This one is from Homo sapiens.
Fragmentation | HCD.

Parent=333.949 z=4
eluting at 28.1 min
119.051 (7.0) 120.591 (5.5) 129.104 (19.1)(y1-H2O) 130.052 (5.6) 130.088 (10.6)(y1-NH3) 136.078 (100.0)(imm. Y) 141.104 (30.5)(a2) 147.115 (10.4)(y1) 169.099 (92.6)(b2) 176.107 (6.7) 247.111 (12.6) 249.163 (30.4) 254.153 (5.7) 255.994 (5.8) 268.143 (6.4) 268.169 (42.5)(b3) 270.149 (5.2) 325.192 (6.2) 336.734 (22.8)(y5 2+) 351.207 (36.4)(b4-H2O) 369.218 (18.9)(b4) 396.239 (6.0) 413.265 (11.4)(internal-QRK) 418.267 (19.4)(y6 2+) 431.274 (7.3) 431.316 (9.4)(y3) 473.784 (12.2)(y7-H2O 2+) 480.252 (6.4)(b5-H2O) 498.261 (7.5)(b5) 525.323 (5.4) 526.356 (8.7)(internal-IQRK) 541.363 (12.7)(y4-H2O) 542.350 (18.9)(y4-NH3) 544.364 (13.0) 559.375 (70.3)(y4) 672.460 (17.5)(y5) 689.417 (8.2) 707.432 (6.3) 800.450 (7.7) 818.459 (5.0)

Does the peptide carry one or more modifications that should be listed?
No reportable modification.

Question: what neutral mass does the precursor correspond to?
Taking the proton mass 1.00728 off the m/z and then multiplying by 4 gives 1331.767 Da.

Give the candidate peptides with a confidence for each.
PAVTEYIQRKK, 0.99

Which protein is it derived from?
Fructose-1,6-bisphosphatase 1 (FBP1, P09467), residues 222 to 232.

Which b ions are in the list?
b2, b3, b4 and b5.

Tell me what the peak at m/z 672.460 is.
That's y5 at m/z 672.460, in other words the last 5 residues (IQRKK), charge 1+.

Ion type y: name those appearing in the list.
y1, y3, y4, y5 and y6.